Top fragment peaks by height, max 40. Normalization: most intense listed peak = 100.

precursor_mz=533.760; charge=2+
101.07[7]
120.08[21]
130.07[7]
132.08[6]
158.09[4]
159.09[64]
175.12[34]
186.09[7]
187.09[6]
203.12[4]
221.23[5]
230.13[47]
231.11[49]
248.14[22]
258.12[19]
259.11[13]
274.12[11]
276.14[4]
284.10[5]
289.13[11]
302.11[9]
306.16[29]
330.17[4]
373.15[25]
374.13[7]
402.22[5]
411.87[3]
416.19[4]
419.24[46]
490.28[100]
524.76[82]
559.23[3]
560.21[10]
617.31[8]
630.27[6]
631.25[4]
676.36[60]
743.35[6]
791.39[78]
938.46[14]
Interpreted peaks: 175.12 is y1+, 306.16 is y2+, 419.24 is y3+, 490.28 is y4+, 676.36 is y5+, 791.39 is y6+, 938.46 is y7+, 276.14 is b2+, 158.09 is y1-NH3+, 289.13 is y2-NH3+, 402.22 is y3-NH3+, 330.17 is y5-NH3++, 258.12 is b2-H2O+, 259.11 is b2-NH3+, 373.15 is b3-H2O+, 374.13 is b3-NH3+, 559.23 is b4-H2O+, 560.21 is b4-NH3+, 630.27 is b5-H2O+, 631.25 is b5-NH3+, 743.35 is b6-H2O+, 101.07 is a1+, 248.14 is a2+, 524.76 is p-H2O++, 274.12 is int. DW-CO, 302.11 is int. DW, 120.08 is immonium F, 159.09 is immonium W
Interpretation: QFDWALMR
Confidence: 0.99
Other possibilities: none close
Calculated monoisotopic mass: 1065.5066 Da
Bond coverage: 7 of 7
Organism: Homo sapiens
Residues whose order the peaks leave open: none

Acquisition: The sample was sourced from Homo sapiens. Experimental condition: material: bladder tissue; method: LC-MS/MS, Q Exactive HF. MS2 fragmentation method: HCD.